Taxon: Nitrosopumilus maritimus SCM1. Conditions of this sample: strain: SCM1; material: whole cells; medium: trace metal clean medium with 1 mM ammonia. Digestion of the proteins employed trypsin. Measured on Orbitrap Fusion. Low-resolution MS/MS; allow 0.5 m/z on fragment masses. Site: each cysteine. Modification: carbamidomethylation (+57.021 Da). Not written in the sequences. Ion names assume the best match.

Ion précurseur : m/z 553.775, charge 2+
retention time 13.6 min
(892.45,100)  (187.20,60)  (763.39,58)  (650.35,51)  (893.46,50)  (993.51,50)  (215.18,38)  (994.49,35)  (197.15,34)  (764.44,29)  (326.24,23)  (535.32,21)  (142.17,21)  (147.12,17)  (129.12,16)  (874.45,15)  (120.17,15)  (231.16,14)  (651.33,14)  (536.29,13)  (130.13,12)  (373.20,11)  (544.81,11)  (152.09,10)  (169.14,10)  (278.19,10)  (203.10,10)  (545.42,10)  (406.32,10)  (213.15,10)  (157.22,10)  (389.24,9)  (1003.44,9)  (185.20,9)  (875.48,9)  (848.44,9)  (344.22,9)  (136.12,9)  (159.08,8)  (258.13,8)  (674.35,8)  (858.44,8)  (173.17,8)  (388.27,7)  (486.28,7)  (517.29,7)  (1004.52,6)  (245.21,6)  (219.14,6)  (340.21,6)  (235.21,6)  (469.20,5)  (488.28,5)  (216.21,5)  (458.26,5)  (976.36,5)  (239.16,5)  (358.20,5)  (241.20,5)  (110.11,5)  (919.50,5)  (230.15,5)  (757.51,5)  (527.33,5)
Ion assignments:
mz,ion
147.12,y1 +K
278.19,y2 +M
406.32,y3 +Q
535.32,y4 +E
650.35,y5 +D
763.39,y6 +L
892.45,y7 +E
993.51,y8 +T
215.18,b2 +LT
344.22,b3 +E
129.12,y1-H2O
388.27,y3-H2O
389.24,y3-NH3
517.29,y4-H2O
874.45,y7-H2O
488.28,y8-H2O 2+
197.15,b2-H2O
326.24,b3-H2O
187.20,a2
544.81,prec-H2O 2+
651.33,y5 M+1
764.44,y6 M+1
875.48,y7-H2O M+1
893.46,y7 M+1
994.49,y8 M+1
Peptide call: LTELDEQMK
Assignment confidence: 0.99
Close rivals: n/a
Mods: none | Formula: C46H79N11O18S | Calculated mass: 1105.5325 Da | Protein: CdvA-like coiled-coil domain-containing protein (Nmar_0700, A9A4A7) | Location: 132-140